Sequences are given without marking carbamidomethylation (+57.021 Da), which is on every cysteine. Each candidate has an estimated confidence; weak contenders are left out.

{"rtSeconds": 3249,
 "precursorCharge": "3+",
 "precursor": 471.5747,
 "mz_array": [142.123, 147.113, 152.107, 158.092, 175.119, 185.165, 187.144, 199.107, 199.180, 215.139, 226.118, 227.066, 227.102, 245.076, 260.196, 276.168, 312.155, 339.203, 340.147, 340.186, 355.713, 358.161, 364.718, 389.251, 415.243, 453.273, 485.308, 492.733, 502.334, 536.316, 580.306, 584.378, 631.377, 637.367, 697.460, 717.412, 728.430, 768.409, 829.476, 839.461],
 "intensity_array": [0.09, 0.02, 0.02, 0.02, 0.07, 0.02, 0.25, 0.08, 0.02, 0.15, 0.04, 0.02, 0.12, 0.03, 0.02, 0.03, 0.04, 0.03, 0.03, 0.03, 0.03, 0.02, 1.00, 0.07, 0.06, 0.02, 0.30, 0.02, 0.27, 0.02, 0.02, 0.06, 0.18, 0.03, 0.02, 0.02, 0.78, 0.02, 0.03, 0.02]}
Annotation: y1 175.12 | y4 580.31 | y1-NH3 158.09
Leading candidate: TKDDIIM[Oxidation]YEIR
Estimated confidence: possible, 60%
Observed mass: 1411.702 Da
Probable co-eluting peptide: ITPELLTR, 2+, precursor 471.78. Ions: b2 215.14 | y2 276.17 | y3 389.25 | y4 502.33 | y5 631.38 | y6 728.43 | y7 829.48

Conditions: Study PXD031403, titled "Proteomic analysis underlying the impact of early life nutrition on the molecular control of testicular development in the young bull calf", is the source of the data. The biological material was derived from Bos taurus. Sample conditions: material: testes parenchyma. Proteins were proteolysed with trypsin. Data were collected with HCD fragmentation on Q Exactive.